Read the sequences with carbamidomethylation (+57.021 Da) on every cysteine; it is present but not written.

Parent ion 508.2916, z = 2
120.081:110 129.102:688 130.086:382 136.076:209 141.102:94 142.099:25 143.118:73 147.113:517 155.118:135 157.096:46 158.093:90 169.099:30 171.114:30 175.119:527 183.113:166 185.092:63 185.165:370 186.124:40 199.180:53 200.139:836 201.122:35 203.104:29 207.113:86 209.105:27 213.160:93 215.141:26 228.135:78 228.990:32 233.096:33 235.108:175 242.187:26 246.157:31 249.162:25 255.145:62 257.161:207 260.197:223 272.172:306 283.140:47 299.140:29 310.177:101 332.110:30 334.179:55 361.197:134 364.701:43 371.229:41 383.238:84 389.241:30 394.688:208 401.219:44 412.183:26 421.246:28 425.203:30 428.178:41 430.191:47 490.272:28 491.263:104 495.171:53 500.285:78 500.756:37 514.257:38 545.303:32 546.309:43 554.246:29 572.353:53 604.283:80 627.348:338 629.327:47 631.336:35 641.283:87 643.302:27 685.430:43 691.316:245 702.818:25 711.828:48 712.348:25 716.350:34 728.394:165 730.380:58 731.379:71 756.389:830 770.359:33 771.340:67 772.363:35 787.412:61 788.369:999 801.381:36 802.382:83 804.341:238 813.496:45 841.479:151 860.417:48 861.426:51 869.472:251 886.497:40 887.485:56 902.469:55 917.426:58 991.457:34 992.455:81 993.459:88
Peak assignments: y1 at 147.113; y2 at 260.197; y3 at 389.241; y7 at 887.485; b2 at 257.161; b5 at 627.348; b6 at 756.389; b7 at 869.472; y1-H2O at 129.102; y1-NH3 at 130.086; y2-H2O at 242.187; y3-H2O at 371.229; a6 at 728.394; a7 at 841.479
Likeliest peptide: KQQLEEIK [probable]
Formula: C44H78N12O15; Theoretical neutral mass: 1014.5710 Da; Cleavages seen: 5 of 7; Neutral mass: 1014.569 Da; Stretches of unproven order: Q3-E5

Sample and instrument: Sample conditions: organism: Metallosphaera javensis; material: whole cells; treatment: none (host monoculture). Proteolytic enzyme: trypsin. Fragmentation: HCD; instrument: Orbitrap Exploris 480.